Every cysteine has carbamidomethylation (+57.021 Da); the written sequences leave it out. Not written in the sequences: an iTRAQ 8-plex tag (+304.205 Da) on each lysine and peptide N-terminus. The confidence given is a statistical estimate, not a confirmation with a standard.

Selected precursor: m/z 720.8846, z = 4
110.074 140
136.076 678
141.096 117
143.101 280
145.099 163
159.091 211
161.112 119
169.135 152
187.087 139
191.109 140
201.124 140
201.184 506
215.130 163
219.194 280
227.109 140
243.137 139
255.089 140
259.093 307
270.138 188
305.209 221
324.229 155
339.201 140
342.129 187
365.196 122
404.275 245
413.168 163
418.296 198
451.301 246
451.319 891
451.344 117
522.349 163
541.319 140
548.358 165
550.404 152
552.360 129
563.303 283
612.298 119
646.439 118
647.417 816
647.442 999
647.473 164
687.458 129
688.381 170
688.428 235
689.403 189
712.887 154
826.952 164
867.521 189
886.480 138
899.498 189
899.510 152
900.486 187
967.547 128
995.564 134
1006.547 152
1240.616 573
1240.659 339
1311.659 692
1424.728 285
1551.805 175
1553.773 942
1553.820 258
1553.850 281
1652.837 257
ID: VHFPNPEDAIEVFVDGYPVK 0.99
Modifications: only the fixed ones | Molecular formula: C121[13C]14H202N30[15N]2O37 | Error: -7.8 ppm | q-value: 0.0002 | Order not shown by the fragments: H2-N5, P6-E7, V14-D15, G16-Y17, P18-V19
Assignments: 110.074: H immonium, 136.076: Y immonium, 324.229: y3(2+), 342.129: internal PED, 404.275: b1, 413.168: internal PEDA, 451.319: y1, 541.319: y7(2+), 563.303: b7(2+), 612.298: b8-NH3(2+), 647.442: y3, 712.887: b10(2+), 867.521: y5, 899.510: b5, 1240.616: b8, 1311.659: b9, 1424.728: b10, 1553.773: b11, 1652.837: b12

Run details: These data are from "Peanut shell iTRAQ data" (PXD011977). Organism of origin: Arachis hypogaea. Sample details: run type: fraction series; material: shell; extract: high-pH reversed-phase peptide fraction; itraq channels: mixed treatment conditions. Peptides were generated by digestion with trypsin. The data come from TripleTOF 5600.